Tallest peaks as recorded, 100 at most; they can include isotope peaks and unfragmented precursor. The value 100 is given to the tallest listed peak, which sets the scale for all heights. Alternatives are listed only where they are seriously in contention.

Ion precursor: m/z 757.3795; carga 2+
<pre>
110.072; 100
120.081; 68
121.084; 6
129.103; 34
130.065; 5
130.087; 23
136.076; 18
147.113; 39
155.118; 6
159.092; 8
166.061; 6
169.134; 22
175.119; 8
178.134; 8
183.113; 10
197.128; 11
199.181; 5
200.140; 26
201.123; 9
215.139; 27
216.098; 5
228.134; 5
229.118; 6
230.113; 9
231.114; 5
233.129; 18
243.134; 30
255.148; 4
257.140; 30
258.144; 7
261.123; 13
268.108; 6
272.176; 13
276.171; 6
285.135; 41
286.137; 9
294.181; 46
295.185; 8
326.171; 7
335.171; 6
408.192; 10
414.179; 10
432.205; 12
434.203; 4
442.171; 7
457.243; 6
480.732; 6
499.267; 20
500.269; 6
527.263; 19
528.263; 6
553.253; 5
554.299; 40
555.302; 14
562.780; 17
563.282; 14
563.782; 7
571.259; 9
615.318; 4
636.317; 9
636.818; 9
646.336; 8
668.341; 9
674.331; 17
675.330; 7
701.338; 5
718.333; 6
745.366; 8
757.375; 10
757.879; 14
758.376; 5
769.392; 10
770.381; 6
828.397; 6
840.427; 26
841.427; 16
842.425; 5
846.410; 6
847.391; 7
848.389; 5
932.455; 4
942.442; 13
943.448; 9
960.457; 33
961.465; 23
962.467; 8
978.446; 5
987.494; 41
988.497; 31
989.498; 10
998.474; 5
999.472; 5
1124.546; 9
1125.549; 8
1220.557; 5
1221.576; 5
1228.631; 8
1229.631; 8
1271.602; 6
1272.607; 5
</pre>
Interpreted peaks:
m/z 147.113: y1 +K
m/z 294.181: y2 +F
m/z 457.243: y3 +Y
m/z 554.299: y4 +P
m/z 668.341: y5 +N
m/z 769.392: y6 +T
m/z 840.427: y7 +A
m/z 987.494: y8 +F
m/z 1124.546: y9 +H
m/z 562.780: y9++
m/z 636.317: y10++ +F
m/z 243.134: b2 +IE
m/z 527.263: b4 +FH
m/z 674.331: b5 +F
m/z 745.366: b6 +A
m/z 846.410: b7 +T
m/z 960.457: b8 +N
m/z 480.732: b8++
m/z 1220.557: b10 +PY
m/z 129.103: y1-H2O
m/z 130.087: y1-NH3
m/z 276.171: y2-H2O
m/z 828.397: b7-H2O
m/z 942.442: b8-H2O
m/z 215.139: a2
m/z 499.267: a4
m/z 646.336: a5
m/z 757.375: precursor++
m/z 216.098: int(TN)
m/z 233.129: int(PY-CO)
m/z 257.140: int(FH-CO)
m/z 261.123: int(PY)
m/z 285.135: int(FH)
m/z 408.192: int(PYF)
m/z 414.179: int(EFH)
m/z 432.205: int(FHF)
m/z 434.203: int(FATN)
m/z 110.072: immonium H
m/z 120.081: immonium F
m/z 136.076: immonium Y
m/z 121.084: immonium F iso1
m/z 258.144: int(FH-CO) iso1
m/z 286.137: int(FH) iso1
m/z 295.185: y2 iso1
m/z 500.269: a4 iso1
m/z 528.263: b4 iso1
m/z 555.302: y4 iso1
m/z 563.282: y9++ iso1
m/z 563.782: y9++ iso2
m/z 636.818: y10++ iso1
m/z 675.330: b5 iso1
m/z 757.879: precursor++ iso1
m/z 758.376: precursor++ iso2
m/z 841.427: y7 iso1
m/z 842.425: y7 iso2
m/z 943.448: b8-H2O iso1
m/z 961.465: b8 iso1
m/z 962.467: b8 iso2
m/z 988.497: y8 iso1
m/z 989.498: y8 iso2
m/z 1125.549: y9 iso1
Candidate sequences:
#1 IEFHFATNPYFK | very high
Modifications: none | Intensity explained: 79% | Backbone bonds with an ion: 10 of 11 | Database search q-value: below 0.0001 | Measured neutral mass: 1512.744 Da | Residues the ladder does not order: I1-E2

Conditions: Proteins were proteolysed with trypsin. Fragmentation type: HCD.